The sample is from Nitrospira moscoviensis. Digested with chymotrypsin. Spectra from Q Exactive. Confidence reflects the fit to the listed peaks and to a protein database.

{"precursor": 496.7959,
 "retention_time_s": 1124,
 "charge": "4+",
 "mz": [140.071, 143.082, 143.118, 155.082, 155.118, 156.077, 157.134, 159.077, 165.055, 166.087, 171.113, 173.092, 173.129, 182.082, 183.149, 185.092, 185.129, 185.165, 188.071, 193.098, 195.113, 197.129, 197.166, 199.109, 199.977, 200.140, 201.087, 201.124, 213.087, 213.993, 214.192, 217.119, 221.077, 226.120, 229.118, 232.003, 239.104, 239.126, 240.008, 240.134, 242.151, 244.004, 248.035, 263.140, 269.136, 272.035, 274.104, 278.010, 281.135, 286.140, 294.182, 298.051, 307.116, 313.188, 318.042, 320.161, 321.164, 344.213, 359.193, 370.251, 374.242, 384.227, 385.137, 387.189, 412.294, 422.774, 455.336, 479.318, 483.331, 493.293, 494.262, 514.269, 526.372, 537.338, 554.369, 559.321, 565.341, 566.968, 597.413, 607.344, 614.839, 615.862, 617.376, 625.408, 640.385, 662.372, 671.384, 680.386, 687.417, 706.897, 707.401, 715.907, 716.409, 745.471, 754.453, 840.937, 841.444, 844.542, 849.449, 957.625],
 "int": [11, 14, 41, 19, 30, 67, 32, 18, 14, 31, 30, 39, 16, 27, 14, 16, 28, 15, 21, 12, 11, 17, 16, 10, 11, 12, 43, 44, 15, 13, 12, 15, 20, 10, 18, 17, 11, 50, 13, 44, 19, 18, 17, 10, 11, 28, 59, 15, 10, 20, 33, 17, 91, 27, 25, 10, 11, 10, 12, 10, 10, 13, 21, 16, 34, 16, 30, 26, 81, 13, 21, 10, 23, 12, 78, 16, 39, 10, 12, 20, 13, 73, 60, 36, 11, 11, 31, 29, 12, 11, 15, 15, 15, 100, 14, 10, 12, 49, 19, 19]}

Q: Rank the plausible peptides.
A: KLGLAAAETGDLVKSRKNL [0.99]

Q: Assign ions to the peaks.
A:
- a2, 214.192
- y2-NH3, 229.118
- GLA internal, 242.151
- TGD internal, 274.104
- GDL internal, 286.140
- GLAA internal, 313.188
- y3, 374.242
- TGDL internal, 387.189
- b4, 412.294
- y7²⁺, 422.774
- a5, 455.336
- y8²⁺, 479.318
- b5, 483.331
- a6, 526.372
- b6-NH3, 537.338
- b6, 554.369
- y10²⁺, 565.341
- a7, 597.413
- y11²⁺, 615.862
- y5, 617.376
- b7, 625.408
- y12-H2O²⁺, 671.384
- y12²⁺, 680.386
- y13-H2O²⁺, 706.897
- y13-H2O²⁺ 13C, 707.401
- y13²⁺, 715.907
- y13²⁺ 13C, 716.409
- y6, 745.471
- b8, 754.453
- y7, 844.542
- y8, 957.625

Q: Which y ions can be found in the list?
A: y3, y5, y6, y7, y8, y10, y11, y12 and y13.

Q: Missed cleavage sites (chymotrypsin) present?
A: Yes: after L2, L4 and L12 (3 in all).